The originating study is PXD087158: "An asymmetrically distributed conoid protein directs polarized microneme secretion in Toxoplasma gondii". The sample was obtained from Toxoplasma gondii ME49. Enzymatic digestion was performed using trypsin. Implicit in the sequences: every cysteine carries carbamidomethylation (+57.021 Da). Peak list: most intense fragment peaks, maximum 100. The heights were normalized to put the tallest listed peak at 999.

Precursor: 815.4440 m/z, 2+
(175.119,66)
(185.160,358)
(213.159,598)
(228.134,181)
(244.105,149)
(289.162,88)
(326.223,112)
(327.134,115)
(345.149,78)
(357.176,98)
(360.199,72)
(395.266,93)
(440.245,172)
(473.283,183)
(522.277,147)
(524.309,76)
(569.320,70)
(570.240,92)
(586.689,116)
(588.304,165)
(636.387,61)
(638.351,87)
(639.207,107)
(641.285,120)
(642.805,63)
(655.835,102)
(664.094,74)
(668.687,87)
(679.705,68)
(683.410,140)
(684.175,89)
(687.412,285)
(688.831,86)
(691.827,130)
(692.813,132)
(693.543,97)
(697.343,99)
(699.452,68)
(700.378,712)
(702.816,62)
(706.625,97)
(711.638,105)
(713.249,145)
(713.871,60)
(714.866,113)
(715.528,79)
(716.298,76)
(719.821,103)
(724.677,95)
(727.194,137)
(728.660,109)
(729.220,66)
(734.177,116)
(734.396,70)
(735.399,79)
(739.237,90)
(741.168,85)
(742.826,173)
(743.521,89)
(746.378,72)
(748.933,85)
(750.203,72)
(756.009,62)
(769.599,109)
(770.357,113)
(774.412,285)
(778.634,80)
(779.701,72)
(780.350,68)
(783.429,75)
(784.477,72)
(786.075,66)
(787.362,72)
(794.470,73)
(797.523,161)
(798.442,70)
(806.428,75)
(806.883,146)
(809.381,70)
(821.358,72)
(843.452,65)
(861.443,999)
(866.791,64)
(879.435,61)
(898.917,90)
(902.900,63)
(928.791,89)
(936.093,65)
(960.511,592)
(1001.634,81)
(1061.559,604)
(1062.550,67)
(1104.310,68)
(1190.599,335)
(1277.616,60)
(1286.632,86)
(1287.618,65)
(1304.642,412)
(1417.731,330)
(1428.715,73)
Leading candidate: VLLNETVSSVDLANR
Estimated probability: 99%
Other contenders: none found
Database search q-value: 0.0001; Taxon: Toxoplasma gondii; Precursor neutral mass: 1628.873 Da; Order taken from the database: V1-L2, S9-D11
Assignments: 175.119 (y1), 289.162 (y2), 360.199 (y3), 473.283 (y4), 774.412 (y7), 861.443 (y8), 960.511 (y9), 1061.559 (y10), 1190.599 (y11), 1304.642 (y12), 1417.731 (y13), 213.159 (b2), 522.277 (y10-18^2), 1286.632 (y12-18), 1287.618 (y12-17), 357.176 (int LNE)